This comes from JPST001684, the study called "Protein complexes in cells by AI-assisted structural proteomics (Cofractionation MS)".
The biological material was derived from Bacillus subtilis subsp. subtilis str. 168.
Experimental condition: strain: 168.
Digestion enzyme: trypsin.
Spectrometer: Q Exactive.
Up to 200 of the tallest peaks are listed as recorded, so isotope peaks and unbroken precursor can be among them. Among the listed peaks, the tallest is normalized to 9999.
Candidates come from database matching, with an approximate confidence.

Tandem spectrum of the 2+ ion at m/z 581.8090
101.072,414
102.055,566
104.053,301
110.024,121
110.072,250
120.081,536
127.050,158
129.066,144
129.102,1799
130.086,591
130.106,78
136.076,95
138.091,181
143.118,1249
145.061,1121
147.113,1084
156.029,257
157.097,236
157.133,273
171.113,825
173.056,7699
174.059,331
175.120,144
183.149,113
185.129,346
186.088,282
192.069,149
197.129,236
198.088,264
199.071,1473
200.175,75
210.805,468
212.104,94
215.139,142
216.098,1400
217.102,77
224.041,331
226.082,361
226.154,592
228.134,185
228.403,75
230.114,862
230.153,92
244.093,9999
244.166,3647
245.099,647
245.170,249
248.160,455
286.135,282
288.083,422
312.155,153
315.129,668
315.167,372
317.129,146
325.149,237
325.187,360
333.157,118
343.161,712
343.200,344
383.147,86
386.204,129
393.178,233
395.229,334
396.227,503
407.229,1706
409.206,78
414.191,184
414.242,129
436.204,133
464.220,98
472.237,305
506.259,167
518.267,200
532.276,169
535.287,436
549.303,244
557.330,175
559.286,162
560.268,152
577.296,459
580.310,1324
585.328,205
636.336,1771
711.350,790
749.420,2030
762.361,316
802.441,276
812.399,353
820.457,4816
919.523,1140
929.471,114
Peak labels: 244.093 (b3) | 173.056 (b2) | 820.457 (y7) | 244.166 (y2) | 749.420 (y6) | 129.102 (y1-H2O) | 636.336 (y5) | 407.229 (y3) | 216.098 (a3) | 143.118 (internal AV-CO) | 919.523 (y8) | 145.061 (a2) | 147.113 (y1) | 230.114 (internal TQ) | 171.113 (internal AV) | 343.161 (b4) | 245.099 (b3 isotope) | 226.154 (y2-H2O) | 130.086 (y1-NH3) | 535.287 (y4) | 101.072 (imm(Q)) | 315.167 (a4) | 226.082 (b3-H2O) | 325.187 (internal LTQ-H2O) | 185.129 (internal AL) | 343.200 (internal LTQ) | 174.059 (b2 isotope) | 802.441 (y7-H2O) | 157.133 (internal AL-CO) | 245.170 (y2 isotope) | 325.149 (b4-H2O) | 197.129 (internal LT-H2O) | 393.178 (internal TQY) | 228.134 (internal GAV) | 506.259 (internal LTQY) | 129.066 (internal GA) | 215.139 (internal LT) | 136.076 (imm(Y)) | 212.104 (internal TQ-H2O) | 130.106 (y1-H2O isotope) | 217.102 (a3 isotope)
First choice: DGAVALTQYPK - secure, 99%
Mods: none
Elemental formula: C52H83N13O17
Error: +0.4 ppm
Matched intensity: 77%
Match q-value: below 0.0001
From protein: Putative dipeptidase YkvY (ykvY, O31689)
Taxon: Bacillus subtilis
Neutral mass: 1161.603 Da